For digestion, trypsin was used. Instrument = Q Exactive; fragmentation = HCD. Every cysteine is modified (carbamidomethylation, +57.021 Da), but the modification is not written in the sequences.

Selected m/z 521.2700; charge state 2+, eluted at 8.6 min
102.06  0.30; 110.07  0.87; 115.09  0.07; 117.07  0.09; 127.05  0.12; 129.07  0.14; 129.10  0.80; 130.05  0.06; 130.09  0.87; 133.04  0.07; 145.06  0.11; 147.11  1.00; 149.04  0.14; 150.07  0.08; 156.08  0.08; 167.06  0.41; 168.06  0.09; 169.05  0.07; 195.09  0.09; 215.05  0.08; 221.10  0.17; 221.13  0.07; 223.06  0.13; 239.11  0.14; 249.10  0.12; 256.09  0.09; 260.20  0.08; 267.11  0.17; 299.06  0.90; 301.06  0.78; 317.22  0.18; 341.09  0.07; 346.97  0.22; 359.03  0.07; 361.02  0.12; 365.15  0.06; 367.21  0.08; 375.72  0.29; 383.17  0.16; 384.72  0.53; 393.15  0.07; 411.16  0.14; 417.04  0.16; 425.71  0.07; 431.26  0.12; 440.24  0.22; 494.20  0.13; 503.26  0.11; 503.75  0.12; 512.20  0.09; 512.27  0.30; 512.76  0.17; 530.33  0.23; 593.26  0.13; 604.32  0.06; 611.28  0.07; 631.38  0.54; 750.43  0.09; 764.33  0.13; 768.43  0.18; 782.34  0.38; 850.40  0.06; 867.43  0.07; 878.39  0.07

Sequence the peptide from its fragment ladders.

For the precursor at m/z 521.2700 in charge state 2+, the neutral mass is 1040.525 Da.

Start at 19.018 (water plus a proton) and follow the y series from the C-terminus:
y1 147.11: +128.09 = K
y2 260.20: +113.09 = L/I
y3 317.22: +57.02 = G
y4 431.26: +114.04 = N
y5 530.33: +99.07 = V
y6 631.38: +101.05 = T
y7 768.43: +137.05 = H
Interval from the last y ion to the full peptide (MH+): 273.10 = a gap, perhaps C(+57.02) + L/I, or S + W

b ladder (N-terminus first), start = proton (1.007):
b2 145.06: +144.05 = a gap, perhaps G + S
b4 411.16: +266.10 = a gap, perhaps E + H
b5 512.20: +101.04 = T
b6 611.28: +99.08 = V
b8 782.34: +171.06 = a gap, perhaps G + N
Delta mass, final b ion to full peptide (MH+ minus water): 241.18 = a gap, perhaps K + L/I

From b 145.06, y 768.43 and the neutral mass: 129.05 = E

Putting the steps together: [gap 144.05]EHTVNGLK. This is not a full sequence. L is written for L/I.

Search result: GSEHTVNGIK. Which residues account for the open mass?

GS weighs 144.053, for the gap of 144.05.
Its calculated mass is 1040.525 Da, and the precursor gives 1040.525.

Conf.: 0.99
Matched peaks:
147.11 y1
130.09 y1-NH3
110.07 H immonium
129.10 y1-H2O
631.38 y6
384.72 y7²⁺
782.34 b8
102.06 E immonium
512.27 parent-H2O²⁺
375.72 y7-H2O²⁺
530.33 y5
440.24 y8-H2O²⁺
317.22 y3
768.43 y7
221.10 internal HT-H2O
512.76 parent-NH3²⁺
267.11 internal EH
383.17 b8-NH3²⁺
411.16 b4
239.11 internal HT
764.33 b8-H2O
494.20 b5-H2O
593.26 b6-H2O
127.05 b2-H2O
249.10 internal EH-H2O
431.26 y4
145.06 b2
512.20 b5
117.07 a2
256.09 b3-H2O
750.43 y7-H2O
260.20 y2
878.39 b9-NH3
393.15 b4-H2O
611.28 b6